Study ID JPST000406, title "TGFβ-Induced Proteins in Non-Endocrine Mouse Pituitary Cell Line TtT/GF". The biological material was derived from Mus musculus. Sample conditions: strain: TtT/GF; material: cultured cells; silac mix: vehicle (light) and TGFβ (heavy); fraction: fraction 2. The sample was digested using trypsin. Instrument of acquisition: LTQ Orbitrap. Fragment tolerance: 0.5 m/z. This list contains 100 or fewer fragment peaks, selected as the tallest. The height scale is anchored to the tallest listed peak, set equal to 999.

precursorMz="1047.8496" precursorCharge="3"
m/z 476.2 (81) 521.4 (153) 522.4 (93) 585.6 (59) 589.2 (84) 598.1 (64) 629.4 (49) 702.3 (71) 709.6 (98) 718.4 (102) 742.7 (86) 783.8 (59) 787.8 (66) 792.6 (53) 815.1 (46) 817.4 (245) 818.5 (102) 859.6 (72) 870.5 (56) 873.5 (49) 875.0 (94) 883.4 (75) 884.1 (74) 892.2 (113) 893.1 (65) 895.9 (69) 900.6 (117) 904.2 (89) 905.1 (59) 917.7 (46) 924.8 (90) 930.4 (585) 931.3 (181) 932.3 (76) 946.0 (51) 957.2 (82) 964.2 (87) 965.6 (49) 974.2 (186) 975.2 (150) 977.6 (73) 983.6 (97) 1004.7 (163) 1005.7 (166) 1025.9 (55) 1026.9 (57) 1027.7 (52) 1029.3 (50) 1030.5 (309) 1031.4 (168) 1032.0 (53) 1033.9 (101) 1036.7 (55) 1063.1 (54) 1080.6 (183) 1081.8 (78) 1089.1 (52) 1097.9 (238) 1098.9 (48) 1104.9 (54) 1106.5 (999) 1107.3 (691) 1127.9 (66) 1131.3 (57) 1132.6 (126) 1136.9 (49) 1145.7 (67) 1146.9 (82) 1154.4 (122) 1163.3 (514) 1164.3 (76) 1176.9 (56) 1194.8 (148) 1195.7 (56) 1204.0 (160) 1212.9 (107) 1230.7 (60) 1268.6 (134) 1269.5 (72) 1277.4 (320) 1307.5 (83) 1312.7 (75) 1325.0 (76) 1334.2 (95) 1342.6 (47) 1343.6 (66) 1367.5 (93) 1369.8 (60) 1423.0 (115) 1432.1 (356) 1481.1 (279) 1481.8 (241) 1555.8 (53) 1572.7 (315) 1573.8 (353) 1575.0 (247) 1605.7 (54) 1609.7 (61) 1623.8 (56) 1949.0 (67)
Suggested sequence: AFADALEVIPMALSENSGMNPIQTMTEVR[Label:13C(6)] - 0.99
Mass error: -0.6 ppm
Share of listed intensity explained: 39%
Bonds covered: 15 of 28
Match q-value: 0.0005
Source protein: T-complex protein 1 subunit epsilon (Cct5, P80316)
Species: Mus musculus
Precursor neutral mass: 3140.527 Da
Order not shown by the fragments: A1-A5, P10-A12, S14-E15, N16-M19, Q23-T26
Peaks accounted for:
476.2: b(5)
589.2: b(6)
718.4: b(7)
792.6: y(14)++
817.4: b(8)
818.5: b(8) isotope
870.5: y(7)
900.6: y(16)++
930.4: b(9)
931.3: b(9) isotope
957.2: y(17)++
983.6: y(8)
1080.6: y(9)
1081.8: y(9) isotope
1106.5: y(20)++
1163.3: y(21)++
1194.8: y(10)
1195.7: y(10) isotope
1212.9: y(22)++
1277.4: y(23)++
1342.6: b(13)
1367.5: b(26)++
1432.1: b(27)++
1481.1: b(28)++